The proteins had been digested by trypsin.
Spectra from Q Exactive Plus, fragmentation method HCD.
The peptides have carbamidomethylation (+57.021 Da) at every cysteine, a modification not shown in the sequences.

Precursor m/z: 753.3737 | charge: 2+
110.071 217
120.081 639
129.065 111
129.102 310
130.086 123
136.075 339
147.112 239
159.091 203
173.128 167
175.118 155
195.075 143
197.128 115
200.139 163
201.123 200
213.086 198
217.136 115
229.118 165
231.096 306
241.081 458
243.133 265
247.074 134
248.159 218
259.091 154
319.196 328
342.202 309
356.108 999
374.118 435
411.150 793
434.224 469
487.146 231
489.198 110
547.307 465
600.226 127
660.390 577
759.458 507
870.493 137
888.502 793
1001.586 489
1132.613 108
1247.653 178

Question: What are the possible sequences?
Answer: EEDMLEVLLDATK - 0.99

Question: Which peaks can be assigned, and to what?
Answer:
| m/z | ion |
|---|---|
| 129.102 | y(1)-H2O |
| 130.086 | y(1)-NH3 |
| 147.112 | y(1) |
| 201.123 | internal EV-CO |
| 229.118 | internal EV |
| 231.096 | a(2) |
| 241.081 | b(2)-H2O |
| 243.133 | internal LE |
| 247.074 | internal DM |
| 248.159 | y(2) |
| 259.091 | b(2) |
| 319.196 | y(3) |
| 342.202 | internal LEV |
| 356.108 | b(3)-H2O |
| 374.118 | b(3) |
| 434.224 | y(4) |
| 487.146 | b(4)-H2O |
| 489.198 | internal EDML |
| 547.307 | y(5) |
| 600.226 | b(5)-H2O |
| 660.390 | y(6) |
| 759.458 | y(7) |
| 870.493 | y(8)-H2O |
| 888.502 | y(8) |
| 1001.586 | y(9) |
| 1247.653 | y(11) |

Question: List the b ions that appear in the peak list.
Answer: b2 and b3.

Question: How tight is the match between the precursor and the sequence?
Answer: Compared with the calculated m/z (753.3738), the error amounts to -0.2 ppm.

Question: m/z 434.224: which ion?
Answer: Peak m/z 434.224 -> y(4): the last 4 residues (DATK), charge 1+.

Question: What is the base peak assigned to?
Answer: You are looking at b(3)-H2O at m/z 356.108, which corresponds to the first 3 residues (EED), charge 1+ after loss of water.